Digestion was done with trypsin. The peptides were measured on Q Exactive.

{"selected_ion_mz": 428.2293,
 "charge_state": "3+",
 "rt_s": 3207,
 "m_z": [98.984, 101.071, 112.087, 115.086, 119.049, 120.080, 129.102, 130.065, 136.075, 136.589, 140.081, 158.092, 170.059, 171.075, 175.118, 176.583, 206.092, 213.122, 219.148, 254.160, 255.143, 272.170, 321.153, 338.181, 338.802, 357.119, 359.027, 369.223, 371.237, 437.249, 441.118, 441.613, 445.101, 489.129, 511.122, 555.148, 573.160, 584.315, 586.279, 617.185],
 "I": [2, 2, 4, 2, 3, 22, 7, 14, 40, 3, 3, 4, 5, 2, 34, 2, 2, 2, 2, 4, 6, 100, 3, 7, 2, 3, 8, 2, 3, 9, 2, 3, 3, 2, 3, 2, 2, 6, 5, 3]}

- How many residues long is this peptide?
  Residue count: 11.

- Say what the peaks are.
  imm. R-NH3 112.087
imm. F 120.080
imm. Y 136.075
y(1)-NH3 158.092
y(1) 175.118
y(2)-NH3 321.153
y(2) 338.181
y(3) 437.249
y(4) 584.315
b(6) 586.279

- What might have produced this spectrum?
  * GGIKDDIFVYR	0.99